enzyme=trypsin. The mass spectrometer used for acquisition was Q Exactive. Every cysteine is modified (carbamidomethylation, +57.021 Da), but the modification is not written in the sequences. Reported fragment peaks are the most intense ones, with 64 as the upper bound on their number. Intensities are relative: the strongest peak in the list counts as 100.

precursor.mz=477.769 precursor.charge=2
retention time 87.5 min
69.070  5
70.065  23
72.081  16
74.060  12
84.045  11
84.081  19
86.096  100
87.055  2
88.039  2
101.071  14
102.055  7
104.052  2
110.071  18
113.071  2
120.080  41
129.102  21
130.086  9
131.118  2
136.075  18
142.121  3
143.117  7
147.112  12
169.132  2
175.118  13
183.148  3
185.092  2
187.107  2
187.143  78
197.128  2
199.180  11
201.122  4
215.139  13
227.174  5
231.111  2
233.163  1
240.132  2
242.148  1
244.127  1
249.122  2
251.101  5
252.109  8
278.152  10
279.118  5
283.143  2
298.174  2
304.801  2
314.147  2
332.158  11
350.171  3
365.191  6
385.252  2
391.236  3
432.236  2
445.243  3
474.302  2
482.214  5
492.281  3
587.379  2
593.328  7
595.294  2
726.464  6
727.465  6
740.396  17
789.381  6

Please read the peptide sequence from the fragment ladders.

Since the precursor at m/z 477.769 has charge 2+, its neutral mass is 953.523 Da.

y series, reading in from the C-terminus, initial value water plus a proton (19.018):
y1 147.112: +128.094 = K
y2 278.152: +131.040 = M
y3 391.236: +113.084 = L/I
y4 492.281: +101.045 = T
y5 593.328: +101.047 = T
y6 740.396: +147.068 = F
Taking the last y ion from MH+ leaves 214.13 = a gap consistent with L/I + T

That gives <gap 214.13>FTTLMK; these steps do not settle the rest. L is written for L/I.

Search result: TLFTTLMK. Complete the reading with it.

TL accounts for the 214.13 gap (calc. 214.132).
Peptide mass: 953.526 Da (calculated).

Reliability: confident
Explained peaks: 147.112 y1 | 278.152 y2 | 391.236 y3 | 492.281 y4 | 593.328 y5 | 740.396 y6 | 215.139 b2 | 129.102 y1-H2O | 130.086 y1-NH3 | 197.128 b2-H2O | 445.243 b4-H2O | 74.060 a1 | 187.143 a2 | 231.111 FT-H2O internal | 249.122 FT internal | 332.158 FTT-H2O internal | 350.171 FTT internal | 84.081 imm(K-NH3) | 86.096 imm(L/I) | 104.052 imm(M) | 120.080 imm(F)